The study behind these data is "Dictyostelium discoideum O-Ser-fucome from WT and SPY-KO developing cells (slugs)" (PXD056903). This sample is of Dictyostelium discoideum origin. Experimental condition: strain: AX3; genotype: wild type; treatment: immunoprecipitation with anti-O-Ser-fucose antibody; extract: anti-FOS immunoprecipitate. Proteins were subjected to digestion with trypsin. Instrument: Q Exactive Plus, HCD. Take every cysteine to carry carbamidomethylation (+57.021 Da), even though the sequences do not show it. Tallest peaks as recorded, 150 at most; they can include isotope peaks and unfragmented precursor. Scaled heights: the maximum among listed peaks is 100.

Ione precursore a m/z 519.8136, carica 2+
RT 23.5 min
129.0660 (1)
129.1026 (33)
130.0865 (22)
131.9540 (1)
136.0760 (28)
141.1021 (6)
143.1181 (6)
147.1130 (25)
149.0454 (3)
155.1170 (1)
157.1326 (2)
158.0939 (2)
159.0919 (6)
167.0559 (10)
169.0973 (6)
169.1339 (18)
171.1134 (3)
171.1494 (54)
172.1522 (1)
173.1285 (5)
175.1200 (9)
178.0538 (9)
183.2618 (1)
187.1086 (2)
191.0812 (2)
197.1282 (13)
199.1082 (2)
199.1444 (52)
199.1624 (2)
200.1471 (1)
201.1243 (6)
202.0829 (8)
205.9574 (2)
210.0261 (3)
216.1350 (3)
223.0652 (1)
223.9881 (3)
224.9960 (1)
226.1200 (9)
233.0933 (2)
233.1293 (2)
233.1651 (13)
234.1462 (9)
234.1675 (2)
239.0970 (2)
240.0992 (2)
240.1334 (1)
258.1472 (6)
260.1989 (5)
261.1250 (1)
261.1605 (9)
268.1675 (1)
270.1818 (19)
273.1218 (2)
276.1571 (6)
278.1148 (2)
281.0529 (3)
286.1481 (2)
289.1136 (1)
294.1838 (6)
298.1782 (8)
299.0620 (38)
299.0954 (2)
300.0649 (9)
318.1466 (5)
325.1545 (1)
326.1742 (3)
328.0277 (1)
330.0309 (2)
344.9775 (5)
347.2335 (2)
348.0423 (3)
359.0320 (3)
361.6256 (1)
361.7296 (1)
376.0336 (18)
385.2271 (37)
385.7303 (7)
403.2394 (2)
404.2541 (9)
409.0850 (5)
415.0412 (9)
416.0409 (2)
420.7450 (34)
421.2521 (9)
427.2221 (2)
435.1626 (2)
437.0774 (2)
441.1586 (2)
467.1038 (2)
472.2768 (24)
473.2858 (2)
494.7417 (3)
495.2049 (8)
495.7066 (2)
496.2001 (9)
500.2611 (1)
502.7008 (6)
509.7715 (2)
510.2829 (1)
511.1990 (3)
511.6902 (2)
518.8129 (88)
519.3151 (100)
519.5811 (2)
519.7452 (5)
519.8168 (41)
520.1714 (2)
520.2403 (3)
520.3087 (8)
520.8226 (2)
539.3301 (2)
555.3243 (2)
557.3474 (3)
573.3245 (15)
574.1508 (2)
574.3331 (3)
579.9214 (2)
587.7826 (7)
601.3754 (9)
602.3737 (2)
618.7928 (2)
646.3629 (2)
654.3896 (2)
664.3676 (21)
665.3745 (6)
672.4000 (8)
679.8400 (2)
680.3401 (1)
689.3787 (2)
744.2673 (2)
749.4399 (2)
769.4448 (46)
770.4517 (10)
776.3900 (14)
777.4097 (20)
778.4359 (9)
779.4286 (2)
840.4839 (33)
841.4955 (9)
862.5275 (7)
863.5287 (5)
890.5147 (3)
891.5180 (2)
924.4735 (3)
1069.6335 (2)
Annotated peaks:
- 147.11: y1
- 276.16: y2
- 472.28: y4
- 573.32: y5
- 672.40: y6
- 769.44: y7
- 385.23: y7^2
- 840.48: y8
- 420.75: y8^2
- 199.14: b2
- 270.18: b3
- 129.10: y1-H2O
- 130.09: y1-NH3
- 258.15: y2-H2O
- 654.39: y6-H2O
- 171.15: a2
- 519.82: precursor^2
- 141.10: int. AP-CO
- 143.12: int. VA-CO
- 169.10: int. AP
- 169.13: int. PV-CO
- 171.11: int. VA
- 173.13: int. VT-CO
- 197.13: int. PV
- 199.11: int. TP
- 201.12: int. VT
- 268.17: int. VAP
- 298.18: int. PVT
- 326.17: int. PVE
- 427.22: int. TPVE
- 172.15: a2 iso1
- 200.15: b2 iso1
- 385.73: y7^2 iso1
- 574.33: y5 iso1
- 770.45: y7 iso1
Putative peptide: VVAPVTPVEK
How sure: 99%
Modifications: none | Molecular formula: C48H83N11O14 | Mass error: +0.5 ppm | Bond coverage: 7 of 9 | Protein: Large ribosomal subunit protein eL6 (rpl6, Q54D63) | Species: Dictyostelium discoideum